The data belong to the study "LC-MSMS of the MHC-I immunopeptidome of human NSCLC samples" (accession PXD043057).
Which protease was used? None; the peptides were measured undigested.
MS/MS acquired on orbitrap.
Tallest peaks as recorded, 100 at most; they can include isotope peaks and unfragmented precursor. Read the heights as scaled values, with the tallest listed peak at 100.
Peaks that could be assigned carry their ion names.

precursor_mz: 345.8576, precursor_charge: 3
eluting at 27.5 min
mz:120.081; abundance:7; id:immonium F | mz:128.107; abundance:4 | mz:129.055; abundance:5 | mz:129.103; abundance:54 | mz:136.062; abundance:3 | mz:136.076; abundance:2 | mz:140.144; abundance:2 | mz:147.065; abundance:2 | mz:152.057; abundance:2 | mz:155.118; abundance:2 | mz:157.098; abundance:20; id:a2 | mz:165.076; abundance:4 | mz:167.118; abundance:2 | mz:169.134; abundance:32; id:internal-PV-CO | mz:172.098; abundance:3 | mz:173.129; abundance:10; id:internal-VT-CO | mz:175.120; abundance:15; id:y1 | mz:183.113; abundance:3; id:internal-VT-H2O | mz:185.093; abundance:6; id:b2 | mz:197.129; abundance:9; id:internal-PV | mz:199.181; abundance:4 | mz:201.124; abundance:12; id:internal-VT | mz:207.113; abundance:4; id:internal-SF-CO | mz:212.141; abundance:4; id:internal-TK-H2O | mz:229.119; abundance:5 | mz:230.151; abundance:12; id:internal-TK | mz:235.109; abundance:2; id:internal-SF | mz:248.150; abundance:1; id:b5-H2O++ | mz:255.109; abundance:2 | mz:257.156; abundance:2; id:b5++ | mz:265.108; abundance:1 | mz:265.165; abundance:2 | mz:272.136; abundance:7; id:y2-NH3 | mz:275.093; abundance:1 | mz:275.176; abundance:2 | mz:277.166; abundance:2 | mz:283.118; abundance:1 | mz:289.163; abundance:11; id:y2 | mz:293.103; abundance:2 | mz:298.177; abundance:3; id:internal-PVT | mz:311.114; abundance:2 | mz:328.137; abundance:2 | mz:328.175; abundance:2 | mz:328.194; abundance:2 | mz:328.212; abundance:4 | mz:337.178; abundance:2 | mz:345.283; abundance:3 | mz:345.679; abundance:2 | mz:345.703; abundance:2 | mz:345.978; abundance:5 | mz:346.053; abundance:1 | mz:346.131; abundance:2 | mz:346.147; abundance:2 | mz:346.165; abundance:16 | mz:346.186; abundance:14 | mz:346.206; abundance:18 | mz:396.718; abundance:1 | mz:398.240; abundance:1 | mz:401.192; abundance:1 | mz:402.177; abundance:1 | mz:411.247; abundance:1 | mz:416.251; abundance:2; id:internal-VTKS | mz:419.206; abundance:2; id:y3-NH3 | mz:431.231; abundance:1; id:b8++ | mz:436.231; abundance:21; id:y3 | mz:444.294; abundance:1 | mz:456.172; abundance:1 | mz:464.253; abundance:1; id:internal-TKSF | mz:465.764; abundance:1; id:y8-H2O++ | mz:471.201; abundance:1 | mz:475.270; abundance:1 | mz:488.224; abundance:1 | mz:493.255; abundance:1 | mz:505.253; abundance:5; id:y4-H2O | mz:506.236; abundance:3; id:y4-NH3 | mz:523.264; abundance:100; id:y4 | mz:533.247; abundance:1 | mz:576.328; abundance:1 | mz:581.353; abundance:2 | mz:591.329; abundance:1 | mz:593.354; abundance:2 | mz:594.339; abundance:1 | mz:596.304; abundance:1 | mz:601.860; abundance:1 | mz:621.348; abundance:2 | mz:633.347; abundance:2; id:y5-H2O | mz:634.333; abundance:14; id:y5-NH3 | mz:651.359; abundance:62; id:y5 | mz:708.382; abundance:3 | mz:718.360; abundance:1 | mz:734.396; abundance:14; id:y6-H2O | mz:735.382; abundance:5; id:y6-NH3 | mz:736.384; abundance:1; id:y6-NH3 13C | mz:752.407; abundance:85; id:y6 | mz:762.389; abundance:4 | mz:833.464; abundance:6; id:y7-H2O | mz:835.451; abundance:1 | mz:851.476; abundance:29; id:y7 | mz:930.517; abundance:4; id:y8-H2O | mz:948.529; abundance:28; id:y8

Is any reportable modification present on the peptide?
No, none to report.

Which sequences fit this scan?
1) SPVTKSFNR, 99%